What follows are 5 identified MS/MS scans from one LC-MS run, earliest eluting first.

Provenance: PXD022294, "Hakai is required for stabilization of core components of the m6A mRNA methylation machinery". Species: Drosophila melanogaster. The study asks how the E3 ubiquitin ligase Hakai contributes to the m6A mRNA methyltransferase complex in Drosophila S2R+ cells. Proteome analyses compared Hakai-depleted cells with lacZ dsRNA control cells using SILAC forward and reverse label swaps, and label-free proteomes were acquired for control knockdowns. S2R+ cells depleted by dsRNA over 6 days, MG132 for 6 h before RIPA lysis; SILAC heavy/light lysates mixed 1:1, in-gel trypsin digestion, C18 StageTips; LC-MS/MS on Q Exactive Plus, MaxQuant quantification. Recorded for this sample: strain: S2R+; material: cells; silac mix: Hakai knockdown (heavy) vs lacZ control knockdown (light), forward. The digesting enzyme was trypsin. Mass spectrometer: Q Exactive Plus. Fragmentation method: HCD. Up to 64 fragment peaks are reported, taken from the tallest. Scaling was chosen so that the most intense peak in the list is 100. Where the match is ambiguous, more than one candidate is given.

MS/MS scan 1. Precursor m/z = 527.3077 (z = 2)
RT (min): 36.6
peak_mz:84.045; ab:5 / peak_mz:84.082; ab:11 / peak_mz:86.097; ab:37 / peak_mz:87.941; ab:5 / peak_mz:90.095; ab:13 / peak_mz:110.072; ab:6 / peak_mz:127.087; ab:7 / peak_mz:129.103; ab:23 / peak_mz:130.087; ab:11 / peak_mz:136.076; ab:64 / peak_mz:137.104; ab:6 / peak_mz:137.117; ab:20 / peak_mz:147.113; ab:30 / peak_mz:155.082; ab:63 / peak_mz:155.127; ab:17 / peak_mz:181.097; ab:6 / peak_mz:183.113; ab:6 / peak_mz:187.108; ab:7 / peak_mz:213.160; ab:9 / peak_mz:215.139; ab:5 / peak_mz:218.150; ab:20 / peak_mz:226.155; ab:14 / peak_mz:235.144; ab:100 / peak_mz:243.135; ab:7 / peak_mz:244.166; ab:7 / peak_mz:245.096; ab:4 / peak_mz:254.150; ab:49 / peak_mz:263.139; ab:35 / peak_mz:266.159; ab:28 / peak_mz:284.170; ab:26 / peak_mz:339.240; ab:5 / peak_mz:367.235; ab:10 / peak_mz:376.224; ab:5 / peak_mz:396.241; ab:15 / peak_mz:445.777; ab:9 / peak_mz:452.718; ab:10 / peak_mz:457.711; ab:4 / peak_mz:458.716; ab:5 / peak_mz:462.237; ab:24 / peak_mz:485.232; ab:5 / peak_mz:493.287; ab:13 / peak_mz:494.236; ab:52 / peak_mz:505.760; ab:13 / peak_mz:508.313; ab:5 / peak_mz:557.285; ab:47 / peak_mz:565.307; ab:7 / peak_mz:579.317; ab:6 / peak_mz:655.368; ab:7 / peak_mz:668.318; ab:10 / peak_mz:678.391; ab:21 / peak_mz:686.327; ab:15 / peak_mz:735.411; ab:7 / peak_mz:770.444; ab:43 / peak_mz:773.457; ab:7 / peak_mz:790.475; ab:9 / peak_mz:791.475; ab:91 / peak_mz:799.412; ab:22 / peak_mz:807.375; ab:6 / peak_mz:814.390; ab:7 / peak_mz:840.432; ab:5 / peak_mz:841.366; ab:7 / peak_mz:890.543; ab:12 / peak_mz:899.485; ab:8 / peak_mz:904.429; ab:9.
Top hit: YVLIR[+10.0083]DEK[+8.0142]
P(correct): 99%
Other contenders: none
PTMs: a heavy SILAC label on R5 and a heavy SILAC label on K8 | Calculated mass: 1052.5985 Da | Explained intensity: 48% | Bonds covered: 6 of 7 | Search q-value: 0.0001
Peak assignments: 155.13 (y1+ +K[+8.0142]); 284.17 (y2+ +E); 565.31 (y4+ +R[+10.0083]D); 678.39 (y5+ +I); 791.48 (y6+ +L); 396.24 (y6++); 890.54 (y7+ +V); 445.78 (y7++); 263.14 (b2+ +YV); 376.22 (b3+ +L); 770.44 (b6+ +IR[+10.0083]D); 899.49 (b7+ +E); 137.12 (y1-H2O+); 266.16 (y2-H2O+); 235.14 (a2+); 213.16 (int VL); 508.31 (int LIR[+10.0083]D); 84.05 (imm E-H2O); 86.10 (imm L/I); 136.08 (imm Y)

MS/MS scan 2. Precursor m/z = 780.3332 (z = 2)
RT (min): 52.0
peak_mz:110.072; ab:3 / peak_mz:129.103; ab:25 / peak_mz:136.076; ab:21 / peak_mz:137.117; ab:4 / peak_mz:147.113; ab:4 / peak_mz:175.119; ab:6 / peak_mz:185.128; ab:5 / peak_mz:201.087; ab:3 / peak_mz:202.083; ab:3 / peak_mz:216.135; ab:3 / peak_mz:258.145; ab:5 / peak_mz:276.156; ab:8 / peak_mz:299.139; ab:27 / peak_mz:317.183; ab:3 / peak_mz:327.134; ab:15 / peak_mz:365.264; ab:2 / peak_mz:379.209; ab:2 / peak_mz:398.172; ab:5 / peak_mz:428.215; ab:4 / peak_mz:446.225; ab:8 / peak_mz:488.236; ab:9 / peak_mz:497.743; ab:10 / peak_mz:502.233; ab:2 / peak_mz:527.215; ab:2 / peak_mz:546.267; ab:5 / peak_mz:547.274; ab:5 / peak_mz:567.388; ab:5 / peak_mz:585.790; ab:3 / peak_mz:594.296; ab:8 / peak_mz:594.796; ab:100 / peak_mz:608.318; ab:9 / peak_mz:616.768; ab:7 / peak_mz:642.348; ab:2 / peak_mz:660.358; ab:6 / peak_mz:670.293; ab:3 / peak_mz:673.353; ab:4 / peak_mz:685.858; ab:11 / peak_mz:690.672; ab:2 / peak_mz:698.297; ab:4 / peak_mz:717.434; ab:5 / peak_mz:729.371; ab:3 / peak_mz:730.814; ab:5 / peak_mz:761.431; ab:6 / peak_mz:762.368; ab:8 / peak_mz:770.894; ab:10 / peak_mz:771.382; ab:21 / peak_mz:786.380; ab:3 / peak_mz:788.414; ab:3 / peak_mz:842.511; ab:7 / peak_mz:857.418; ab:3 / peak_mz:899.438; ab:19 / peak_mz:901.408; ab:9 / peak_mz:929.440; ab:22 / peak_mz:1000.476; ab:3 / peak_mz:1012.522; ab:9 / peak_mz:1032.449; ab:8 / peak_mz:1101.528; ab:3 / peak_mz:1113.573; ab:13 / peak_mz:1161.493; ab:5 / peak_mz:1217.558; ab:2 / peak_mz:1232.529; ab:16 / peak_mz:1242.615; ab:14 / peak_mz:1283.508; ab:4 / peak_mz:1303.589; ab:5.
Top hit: YYAEMC[+125.0477]GKPDEK isolated at M+1
P(correct): 99%
Other contenders: none
PTMs: N-ethylmaleimide on C6 | Calculated mass: 1557.6480 Da | Explained intensity: 32% | Bonds covered: 9 of 11 | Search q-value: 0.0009
Peak assignments: 147.11 (y1+ +K); 276.16 (y2+ +E); 488.24 (y4+ +PD); 673.35 (y6+ +GK); 901.41 (y7+ +C[+125.0477]); 1032.45 (y8+ +M); 1161.49 (y9+ +E); 1232.53 (y10+ +A); 616.77 (y10++); 698.30 (y11++ +Y); 327.13 (b2+ +YY); 398.17 (b3+ +A); 527.22 (b4+ +E); 1283.51 (b10+); 129.10 (y1-H2O+); 258.15 (y2-H2O+); 299.14 (a2+); 136.08 (imm Y)

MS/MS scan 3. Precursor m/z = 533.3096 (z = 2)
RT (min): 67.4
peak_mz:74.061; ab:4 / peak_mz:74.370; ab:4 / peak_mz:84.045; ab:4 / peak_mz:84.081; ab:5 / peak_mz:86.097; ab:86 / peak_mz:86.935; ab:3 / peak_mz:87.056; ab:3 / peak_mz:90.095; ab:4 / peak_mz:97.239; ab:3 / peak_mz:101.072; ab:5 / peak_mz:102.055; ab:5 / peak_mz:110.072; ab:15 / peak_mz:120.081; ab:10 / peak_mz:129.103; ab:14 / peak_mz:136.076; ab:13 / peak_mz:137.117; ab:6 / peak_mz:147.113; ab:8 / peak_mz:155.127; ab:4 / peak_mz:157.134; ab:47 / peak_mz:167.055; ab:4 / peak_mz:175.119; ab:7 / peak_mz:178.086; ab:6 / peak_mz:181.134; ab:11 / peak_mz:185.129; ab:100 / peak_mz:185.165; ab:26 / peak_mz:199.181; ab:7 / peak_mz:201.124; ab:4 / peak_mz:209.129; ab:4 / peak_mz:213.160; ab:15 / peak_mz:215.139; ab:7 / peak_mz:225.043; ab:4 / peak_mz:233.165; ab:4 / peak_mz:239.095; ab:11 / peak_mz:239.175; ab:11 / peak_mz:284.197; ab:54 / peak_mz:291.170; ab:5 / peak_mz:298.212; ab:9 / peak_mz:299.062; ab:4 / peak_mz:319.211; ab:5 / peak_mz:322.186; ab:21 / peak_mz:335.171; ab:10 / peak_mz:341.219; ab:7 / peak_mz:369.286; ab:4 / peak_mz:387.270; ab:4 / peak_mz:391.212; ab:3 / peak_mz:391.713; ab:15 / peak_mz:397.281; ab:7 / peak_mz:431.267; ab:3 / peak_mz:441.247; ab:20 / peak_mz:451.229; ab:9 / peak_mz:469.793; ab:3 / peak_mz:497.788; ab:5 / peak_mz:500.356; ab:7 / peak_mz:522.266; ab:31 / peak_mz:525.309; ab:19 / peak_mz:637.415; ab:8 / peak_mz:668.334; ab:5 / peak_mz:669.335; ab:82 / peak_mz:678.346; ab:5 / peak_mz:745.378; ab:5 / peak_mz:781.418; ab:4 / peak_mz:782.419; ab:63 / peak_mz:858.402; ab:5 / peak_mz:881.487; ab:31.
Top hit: ALVIFAEHR[+10.0083]
P(correct): 99%
Other contenders: none
PTMs: a heavy SILAC label on R9 | Calculated mass: 1064.6006 Da | Explained intensity: 72% | Bonds covered: 8 of 8 | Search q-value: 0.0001
Peak assignments: 322.19 (y2+ +HR[+10.0083]); 451.23 (y3+ +E); 522.27 (y4+ +A); 669.34 (y5+ +F); 335.17 (y5++); 782.42 (y6+ +I); 391.71 (y6++); 497.79 (y8++ +LV); 185.13 (b2+ +AL); 284.20 (b3+ +V); 397.28 (b4+ +I); 881.49 (b8+); 441.25 (b8++); 157.13 (a2+); 369.29 (a4+); 185.17 (int LV-CO); 213.16 (int LV); 431.27 (int VIFA); 84.05 (imm E-H2O); 86.10 (imm L/I); 102.06 (imm E); 110.07 (imm H); 120.08 (imm F)

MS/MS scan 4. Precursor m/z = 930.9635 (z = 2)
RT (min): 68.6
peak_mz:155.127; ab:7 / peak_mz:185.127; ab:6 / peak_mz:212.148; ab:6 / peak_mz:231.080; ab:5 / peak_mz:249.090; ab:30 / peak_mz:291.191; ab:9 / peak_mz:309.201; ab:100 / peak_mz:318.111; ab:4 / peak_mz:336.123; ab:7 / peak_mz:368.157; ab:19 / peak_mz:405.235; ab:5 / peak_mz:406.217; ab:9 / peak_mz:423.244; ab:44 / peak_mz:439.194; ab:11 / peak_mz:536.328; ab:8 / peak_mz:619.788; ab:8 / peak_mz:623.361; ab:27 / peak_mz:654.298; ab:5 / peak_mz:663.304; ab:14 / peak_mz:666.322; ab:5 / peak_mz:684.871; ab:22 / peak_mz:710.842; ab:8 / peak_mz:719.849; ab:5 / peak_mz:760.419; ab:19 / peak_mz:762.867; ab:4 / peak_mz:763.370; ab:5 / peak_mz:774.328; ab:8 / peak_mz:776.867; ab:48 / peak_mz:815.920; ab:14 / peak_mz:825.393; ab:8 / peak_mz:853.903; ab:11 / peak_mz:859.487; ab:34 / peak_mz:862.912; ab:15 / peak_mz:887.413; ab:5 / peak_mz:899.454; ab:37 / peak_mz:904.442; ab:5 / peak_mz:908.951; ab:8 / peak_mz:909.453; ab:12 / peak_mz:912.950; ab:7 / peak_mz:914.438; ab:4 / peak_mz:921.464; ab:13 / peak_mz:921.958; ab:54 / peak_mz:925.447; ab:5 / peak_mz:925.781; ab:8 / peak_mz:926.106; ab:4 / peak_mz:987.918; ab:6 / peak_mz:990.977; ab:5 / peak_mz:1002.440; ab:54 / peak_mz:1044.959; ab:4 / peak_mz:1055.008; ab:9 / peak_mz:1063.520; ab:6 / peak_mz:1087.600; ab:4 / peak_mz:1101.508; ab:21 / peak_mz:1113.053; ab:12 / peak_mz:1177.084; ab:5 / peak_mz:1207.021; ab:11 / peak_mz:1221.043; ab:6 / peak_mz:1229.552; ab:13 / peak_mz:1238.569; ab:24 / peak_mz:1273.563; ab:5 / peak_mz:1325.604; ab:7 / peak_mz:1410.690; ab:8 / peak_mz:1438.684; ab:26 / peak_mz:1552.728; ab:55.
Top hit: TEFDR[+10.0083]DIDVHSINPGK[+8.0142]
P(correct): 99%
Other contenders: none
PTMs: a heavy SILAC label on R5 and a heavy SILAC label on K16 | Calculated mass: 1859.9133 Da | Explained intensity: 71% | Bonds covered: 12 of 15 | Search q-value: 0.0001
Peak assignments: 155.13 (y1+ +K[+8.0142]); 212.15 (y2+ +G); 309.20 (y3+ +P); 423.24 (y4+ +N); 536.33 (y5+ +I); 623.36 (y6+ +S); 760.42 (y7+ +H); 859.49 (y8+ +V); 1087.60 (y10+ +ID); 684.87 (y12++ +R[+10.0083]D); 815.92 (y14++ +FD); 774.33 (b6+); 887.41 (b7+ +I); 1002.44 (b8+ +D); 1101.51 (b9+ +V); 1238.57 (b10+ +H); 619.79 (b10++); 1325.60 (b11+ +S); 663.30 (b11++); 1438.68 (b12+ +I); 719.85 (b12++); 1552.73 (b13+ +N); 776.87 (b13++); 825.39 (b14++ +P); 853.90 (b15++ +G); 291.19 (y3-H2O+); 405.24 (y4-H2O+); 406.22 (y4-NH3+); 654.30 (b11-H2O++); 710.84 (b12-H2O++); 1410.69 (a12+); 921.96 (parent-H2O++); 439.19 (int DVHS)

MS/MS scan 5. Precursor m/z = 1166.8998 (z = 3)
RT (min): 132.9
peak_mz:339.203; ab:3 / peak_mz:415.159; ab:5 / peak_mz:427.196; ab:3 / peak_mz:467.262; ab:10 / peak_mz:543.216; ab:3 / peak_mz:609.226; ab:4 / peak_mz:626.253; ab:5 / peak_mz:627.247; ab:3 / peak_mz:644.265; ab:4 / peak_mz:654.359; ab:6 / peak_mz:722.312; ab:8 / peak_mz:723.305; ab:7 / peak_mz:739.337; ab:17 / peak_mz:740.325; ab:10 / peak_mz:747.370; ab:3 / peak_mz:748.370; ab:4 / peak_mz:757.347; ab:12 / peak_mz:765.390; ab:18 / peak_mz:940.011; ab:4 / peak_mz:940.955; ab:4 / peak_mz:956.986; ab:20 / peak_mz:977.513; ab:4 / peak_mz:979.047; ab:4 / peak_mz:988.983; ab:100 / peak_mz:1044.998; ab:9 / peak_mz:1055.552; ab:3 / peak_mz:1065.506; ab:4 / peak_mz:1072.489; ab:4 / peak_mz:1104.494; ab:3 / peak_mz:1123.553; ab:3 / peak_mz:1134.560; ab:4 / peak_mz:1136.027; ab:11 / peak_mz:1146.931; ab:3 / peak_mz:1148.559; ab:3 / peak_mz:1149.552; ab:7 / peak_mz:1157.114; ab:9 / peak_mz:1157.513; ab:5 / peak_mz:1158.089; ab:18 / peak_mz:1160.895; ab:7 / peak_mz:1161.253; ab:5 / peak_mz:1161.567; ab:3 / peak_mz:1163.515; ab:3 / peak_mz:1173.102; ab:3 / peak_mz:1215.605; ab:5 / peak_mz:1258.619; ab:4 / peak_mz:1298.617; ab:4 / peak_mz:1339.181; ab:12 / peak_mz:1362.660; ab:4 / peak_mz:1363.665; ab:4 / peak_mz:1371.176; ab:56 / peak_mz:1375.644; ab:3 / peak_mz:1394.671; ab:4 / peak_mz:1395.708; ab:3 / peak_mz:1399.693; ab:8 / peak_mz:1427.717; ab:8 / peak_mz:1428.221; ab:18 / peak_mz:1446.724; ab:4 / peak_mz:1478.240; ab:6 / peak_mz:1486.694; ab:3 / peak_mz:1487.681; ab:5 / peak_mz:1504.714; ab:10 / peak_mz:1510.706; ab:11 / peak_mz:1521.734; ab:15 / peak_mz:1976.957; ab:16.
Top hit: GQNDQTLPQSNPLQPPGSKPYGNFFTSFGM[+15.9949]VK isolated at M+1
P(correct): 90%
Other contenders: none
PTMs: oxidation on M30 | Calculated mass: 3496.6722 Da | Explained intensity: 66% | Bonds covered: 8 of 31 | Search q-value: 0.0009
Peak assignments: 1510.71 (y13+); 1976.96 (y18+); 988.98 (y18++); 1158.09 (y21++ +PLQ); 1258.62 (y23++ +SN); 1371.18 (y25++ +PQ); 1427.72 (y26++ +L); 1478.24 (y27++ +T); 415.16 (b4+); 543.22 (b5+ +Q); 644.27 (b6+ +T); 757.35 (b7+ +L); 1521.73 (b14+); 956.99 (y18-CH4SO++); 1339.18 (y25-CH4SO++); 1362.66 (y25-NH3++); 626.25 (b6-H2O+); 739.34 (b7-H2O+); 740.33 (b7-NH3+); 1504.71 (b14-NH3+); 1160.90 (parent-NH3+++); 339.20 (int LPQ); 427.20 (int PQSN); 467.26 (int PPGSK); 1428.22 (y26++ isotope)